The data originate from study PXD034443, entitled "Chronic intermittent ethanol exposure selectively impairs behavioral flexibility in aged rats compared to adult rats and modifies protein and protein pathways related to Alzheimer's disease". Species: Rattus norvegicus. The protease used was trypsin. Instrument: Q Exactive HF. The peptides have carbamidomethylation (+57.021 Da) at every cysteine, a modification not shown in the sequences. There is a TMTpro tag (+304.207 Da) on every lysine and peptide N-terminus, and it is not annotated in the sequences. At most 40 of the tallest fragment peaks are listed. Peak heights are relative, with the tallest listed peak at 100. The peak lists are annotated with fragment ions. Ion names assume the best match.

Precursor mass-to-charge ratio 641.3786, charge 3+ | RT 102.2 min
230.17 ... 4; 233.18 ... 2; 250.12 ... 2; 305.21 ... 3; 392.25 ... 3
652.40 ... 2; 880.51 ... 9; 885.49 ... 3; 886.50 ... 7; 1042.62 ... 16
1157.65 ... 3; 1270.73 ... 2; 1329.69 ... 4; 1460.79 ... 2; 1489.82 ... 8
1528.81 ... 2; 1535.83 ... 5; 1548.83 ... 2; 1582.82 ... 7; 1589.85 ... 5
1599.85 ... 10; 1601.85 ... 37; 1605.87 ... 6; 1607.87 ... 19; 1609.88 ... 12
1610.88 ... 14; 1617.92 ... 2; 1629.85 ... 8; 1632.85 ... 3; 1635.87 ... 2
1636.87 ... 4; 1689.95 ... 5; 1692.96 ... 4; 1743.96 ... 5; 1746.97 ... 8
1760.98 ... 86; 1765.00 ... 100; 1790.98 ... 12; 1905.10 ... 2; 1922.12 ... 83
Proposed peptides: not identified